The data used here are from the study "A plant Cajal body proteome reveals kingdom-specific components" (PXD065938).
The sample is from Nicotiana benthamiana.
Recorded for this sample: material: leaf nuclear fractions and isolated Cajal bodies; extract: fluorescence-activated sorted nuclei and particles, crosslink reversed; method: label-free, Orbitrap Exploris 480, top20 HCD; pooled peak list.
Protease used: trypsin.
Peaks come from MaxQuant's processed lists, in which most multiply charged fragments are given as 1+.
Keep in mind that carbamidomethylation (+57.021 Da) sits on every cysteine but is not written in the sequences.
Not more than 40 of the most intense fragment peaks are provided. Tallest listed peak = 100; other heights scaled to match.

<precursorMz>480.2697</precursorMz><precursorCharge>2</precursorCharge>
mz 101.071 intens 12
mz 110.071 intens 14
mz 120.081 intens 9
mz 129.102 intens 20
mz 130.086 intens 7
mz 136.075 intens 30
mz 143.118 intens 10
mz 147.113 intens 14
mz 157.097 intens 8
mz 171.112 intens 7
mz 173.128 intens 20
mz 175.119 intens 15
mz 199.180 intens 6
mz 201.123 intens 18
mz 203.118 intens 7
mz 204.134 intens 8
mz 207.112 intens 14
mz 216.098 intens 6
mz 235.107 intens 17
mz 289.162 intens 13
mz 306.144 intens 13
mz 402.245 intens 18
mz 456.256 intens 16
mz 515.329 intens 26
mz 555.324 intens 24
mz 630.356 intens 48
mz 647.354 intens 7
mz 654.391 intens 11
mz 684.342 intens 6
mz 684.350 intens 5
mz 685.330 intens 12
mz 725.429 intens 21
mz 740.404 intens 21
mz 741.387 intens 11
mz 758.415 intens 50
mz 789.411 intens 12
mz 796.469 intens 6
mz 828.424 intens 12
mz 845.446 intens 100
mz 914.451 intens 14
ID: YAAVVSPPR
P(correct): 98%
Mods: none
Formula: C44H70N12O12
Monoisotopic mass: 958.5236 Da
Error: +1.3 ppm
Intensity explained: 24%
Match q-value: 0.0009
Matched peaks: 136.075 (immonium Y), 555.324 (y5+), 725.429 (y7+), 235.107 (b2+), 456.256 (y4+), 175.119 (y1+), 207.112 (a2+), 306.144 (b3+), 654.391 (y6+), 796.469 (y8+)
Probably co-isolated: ISQDLINR (2+), giving 201.123 (b2+), 289.162 (y2+), 402.245 (y3+), 515.329 (y4+), 630.356 (y5+), 758.415 (y6+), 845.446 (y7+)